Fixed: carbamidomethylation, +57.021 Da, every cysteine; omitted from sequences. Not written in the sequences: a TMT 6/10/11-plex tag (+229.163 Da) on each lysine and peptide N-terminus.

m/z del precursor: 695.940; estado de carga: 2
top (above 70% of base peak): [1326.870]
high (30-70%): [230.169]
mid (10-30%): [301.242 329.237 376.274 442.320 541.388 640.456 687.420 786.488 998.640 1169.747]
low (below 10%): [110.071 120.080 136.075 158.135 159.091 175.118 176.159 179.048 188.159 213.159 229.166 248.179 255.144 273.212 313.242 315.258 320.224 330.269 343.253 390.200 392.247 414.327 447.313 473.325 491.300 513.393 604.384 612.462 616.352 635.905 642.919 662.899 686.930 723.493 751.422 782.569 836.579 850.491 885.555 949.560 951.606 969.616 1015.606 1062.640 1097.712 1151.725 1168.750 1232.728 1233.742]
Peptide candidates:
* VLVVM[+15.9949]IDK	high
Mods: oxidation on M5; Formula: C58[13C]8H117N11[15N]2O16S; Intensity explained: 57%; Bond coverage: 7 of 7; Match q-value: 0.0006; Order not fixed by the main ion series: none
Fragment matches: 376.274 (y1 +K), 491.300 (y2 +D), 604.384 (y3 +I), 751.422 (y4 +M[+15.9949]), 850.491 (y5 +V), 949.560 (y6 +V), 1062.640 (y7 +L), 329.237 (b1 +V), 442.320 (b2 +L), 541.388 (b3 +V), 640.456 (b4 +V), 1015.606 (b7 +M[+15.9949]ID), 786.488 (y5-CH4SO), 885.555 (y6-CH4SO), 998.640 (y7-CH4SO), 723.493 (b5-CH4SO), 836.579 (b6-CH4SO), 951.606 (b7-CH4SO), 301.242 (a1), 414.327 (a2), 513.393 (a3), 612.462 (a4), 686.930 (prec-H2O^2+), 687.420 (prec-NH3^2+), 230.169 (intact tag)

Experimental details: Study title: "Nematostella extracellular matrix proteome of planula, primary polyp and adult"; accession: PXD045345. Sample origin: Nematostella vectensis. Sample details: material: decellularized mesoglea (extracellular matrix). Digestion: trypsin. Recorded on Q Exactive.